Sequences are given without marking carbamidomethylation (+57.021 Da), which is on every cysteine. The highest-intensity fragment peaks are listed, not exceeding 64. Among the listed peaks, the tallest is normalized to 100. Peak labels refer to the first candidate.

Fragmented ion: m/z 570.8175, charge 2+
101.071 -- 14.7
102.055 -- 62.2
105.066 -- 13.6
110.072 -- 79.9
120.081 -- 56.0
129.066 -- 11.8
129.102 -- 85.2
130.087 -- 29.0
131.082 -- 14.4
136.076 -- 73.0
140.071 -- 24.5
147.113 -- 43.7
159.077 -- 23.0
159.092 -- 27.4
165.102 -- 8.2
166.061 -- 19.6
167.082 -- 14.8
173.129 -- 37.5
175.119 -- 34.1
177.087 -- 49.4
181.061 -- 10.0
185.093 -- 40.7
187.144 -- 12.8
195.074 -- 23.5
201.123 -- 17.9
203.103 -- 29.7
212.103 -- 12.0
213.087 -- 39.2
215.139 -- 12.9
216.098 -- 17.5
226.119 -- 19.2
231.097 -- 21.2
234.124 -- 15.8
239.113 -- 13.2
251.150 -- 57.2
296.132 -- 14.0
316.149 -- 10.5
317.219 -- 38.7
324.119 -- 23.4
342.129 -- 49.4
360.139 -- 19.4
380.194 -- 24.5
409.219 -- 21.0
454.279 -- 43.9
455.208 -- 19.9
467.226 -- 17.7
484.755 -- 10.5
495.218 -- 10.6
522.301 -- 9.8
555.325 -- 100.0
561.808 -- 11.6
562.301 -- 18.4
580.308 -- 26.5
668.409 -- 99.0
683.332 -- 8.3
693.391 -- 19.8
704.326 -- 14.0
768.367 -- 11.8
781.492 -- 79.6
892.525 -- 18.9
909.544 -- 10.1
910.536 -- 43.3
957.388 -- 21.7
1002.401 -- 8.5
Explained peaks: 102.055 a1, 110.072 H immonium, 129.102 y1-18, 130.087 y1-17, 147.113 y1, 187.144 internal-IT-28, 203.103 a2, 213.087 b2-18, 215.139 internal-IT, 231.097 b2, 239.113 internal-TH, 317.219 y3, 342.129 b3-18, 360.139 b3, 409.219 internal-ITHG, 454.279 y4, 555.325 y5, 561.808 parent-18^2+, 562.301 parent-17^2+, 668.409 y6, 781.492 y7, 892.525 y8-18, 910.536 y8
Sequences that fit:
1) ETELITHGLK [0.99]
Modified residues: none | Elemental formula: C50H85N13O17 | Precursor error: +1.6 ppm | Measured neutral mass: 1139.620 Da

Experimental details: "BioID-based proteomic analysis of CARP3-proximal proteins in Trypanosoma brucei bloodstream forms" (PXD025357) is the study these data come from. The sample was prepared from Trypanosoma brucei. The sample: material: cells; time: bloodstream form. Digestion: trypsin. These spectra were measured on Q Exactive. These are deconvoluted peaks, so an ion of higher charge, the precursor included, can appear at its 1+ m/z.